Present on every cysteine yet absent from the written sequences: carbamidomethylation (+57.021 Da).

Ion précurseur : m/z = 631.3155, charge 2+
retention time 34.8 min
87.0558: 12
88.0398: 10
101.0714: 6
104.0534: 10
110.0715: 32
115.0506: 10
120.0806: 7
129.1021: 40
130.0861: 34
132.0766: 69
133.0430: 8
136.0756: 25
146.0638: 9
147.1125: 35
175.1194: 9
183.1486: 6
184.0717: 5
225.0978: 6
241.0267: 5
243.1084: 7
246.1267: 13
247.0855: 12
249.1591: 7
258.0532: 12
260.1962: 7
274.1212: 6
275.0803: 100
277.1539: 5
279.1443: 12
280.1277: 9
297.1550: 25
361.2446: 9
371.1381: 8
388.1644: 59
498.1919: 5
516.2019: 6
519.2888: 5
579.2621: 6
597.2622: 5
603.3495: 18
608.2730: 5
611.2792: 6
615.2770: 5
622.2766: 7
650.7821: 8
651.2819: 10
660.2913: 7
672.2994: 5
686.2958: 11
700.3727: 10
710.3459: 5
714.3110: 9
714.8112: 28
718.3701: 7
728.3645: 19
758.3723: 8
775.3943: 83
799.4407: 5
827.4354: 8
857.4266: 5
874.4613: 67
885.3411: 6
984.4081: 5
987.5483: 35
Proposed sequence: NCLVGDNQTIK
Confidence: almost certain
Mods: only the fixed ones; Formula: C51H88N16O19S; Share of listed intensity explained: 58%; Bond coverage: 8 of 10; From protein: Tyrosine-protein kinase (DPMN_113413, A0A9D4QRJ1); Taxon: Dreissena polymorpha; Precursor neutral mass: 1260.616 Da
What each peak is: 87.0558 a1, 88.0398 immonium D, 101.0714 immonium Q, 129.1021 y1-18, 130.0861 y1-17, 133.0430 immonium C(cam), 147.1125 y1, 243.1084 internal NQ, 246.1267 internal CL-28, 247.0855 a2, 258.0532 b2-17, 260.1962 y2, 274.1212 internal CL, 275.0803 b2, 361.2446 y3, 371.1381 b3-17, 388.1644 b3, 603.3495 y5, 718.3701 y6, 758.3723 y7-17, 775.3943 y7, 857.4266 y8-17, 874.4613 y8, 987.5483 y9

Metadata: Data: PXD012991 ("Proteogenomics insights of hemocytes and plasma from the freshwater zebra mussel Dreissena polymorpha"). The sample was sourced from Dreissena polymorpha. Peptides were produced with trypsin as the protease. Mass spectrometer used: Q Exactive.